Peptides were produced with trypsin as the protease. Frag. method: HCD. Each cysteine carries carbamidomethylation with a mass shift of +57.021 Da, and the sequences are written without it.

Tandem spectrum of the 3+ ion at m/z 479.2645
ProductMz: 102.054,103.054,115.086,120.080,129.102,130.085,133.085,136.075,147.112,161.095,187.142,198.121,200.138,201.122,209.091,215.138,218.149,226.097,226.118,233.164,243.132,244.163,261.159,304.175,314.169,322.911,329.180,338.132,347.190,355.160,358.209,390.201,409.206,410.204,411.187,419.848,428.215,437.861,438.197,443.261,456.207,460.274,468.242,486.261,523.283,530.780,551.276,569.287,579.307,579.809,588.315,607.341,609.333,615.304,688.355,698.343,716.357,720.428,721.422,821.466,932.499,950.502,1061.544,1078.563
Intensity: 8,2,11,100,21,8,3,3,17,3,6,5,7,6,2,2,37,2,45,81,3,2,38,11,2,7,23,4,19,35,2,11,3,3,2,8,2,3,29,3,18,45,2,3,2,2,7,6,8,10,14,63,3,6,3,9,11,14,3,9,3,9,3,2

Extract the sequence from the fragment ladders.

The 3+ precursor ion, m/z 479.2645, has neutral mass 1434.772 Da.

Beginning at water plus a proton (19.018), read the y ions from the C-terminus:
y1 147.112: +128.094 = K
y2 218.149: +71.037 = A
y3 347.190: +129.041 = E
y4 460.274: +113.084 = L/I
y5 607.341: +147.067 = F
y6 720.428: +113.087 = L/I
y7 821.466: +101.038 = T
y8 950.502: +129.036 = E
y9 1078.563: +128.061 = Q
Between the last y ion and the whole peptide (MH+): 357.22 = residues not identified by this step

For the b series, read from the N-terminus and start from a proton (1.007):
b2 261.159: +260.152 = possibly F + L/I (order not shown)
b3 358.209: +97.050 = P
b4 486.261: +128.052 = Q
b5 615.304: +129.043 = E
b6 716.357: +101.053 = T

Combined: <260.152>PQETLFLEAK. These steps give only the mass of each gap. Leu and Ile weigh the same, so both are written L.

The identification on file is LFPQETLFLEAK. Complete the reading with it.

- LF: calculated 260.152, observed 260.152
Calculated mass 1434.776 Da; observed 1434.772 Da.

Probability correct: 99%
Annotation:
m/z 120.080: imm F
m/z 233.164: a2
m/z 607.341: y5
m/z 226.118: int. PQ
m/z 460.274: y4
m/z 261.159: b2
m/z 218.149: y2
m/z 355.160: int. PQE
m/z 329.180: y3-H2O
m/z 129.102: y1-H2O
m/z 347.190: y3
m/z 456.207: int. PQET
m/z 147.112: y1
m/z 588.315: y10^2+
m/z 720.428: y6
m/z 304.175: y5^2+
m/z 716.357: b6
m/z 390.201: int. FLE
m/z 579.809: y10-NH3^2+
m/z 950.502: y8
m/z 698.343: b6-H2O
m/z 821.466: y7
m/z 130.085: y1-NH3
m/z 579.307: y10-H2O^2+
m/z 102.054: imm E
m/z 200.138: y2-H2O
m/z 187.142: int. TL-CO
m/z 569.287: int. PQETL
m/z 201.122: y2-NH3
m/z 615.304: b5
m/z 198.121: int. PQ-CO
m/z 932.499: y8-H2O
m/z 1061.544: y9-NH3
m/z 486.261: b4
m/z 243.132: int. LE
m/z 314.169: int. LEA
m/z 215.138: int. TL
m/z 1078.563: y9
m/z 530.780: y9-H2O^2+
m/z 358.209: b3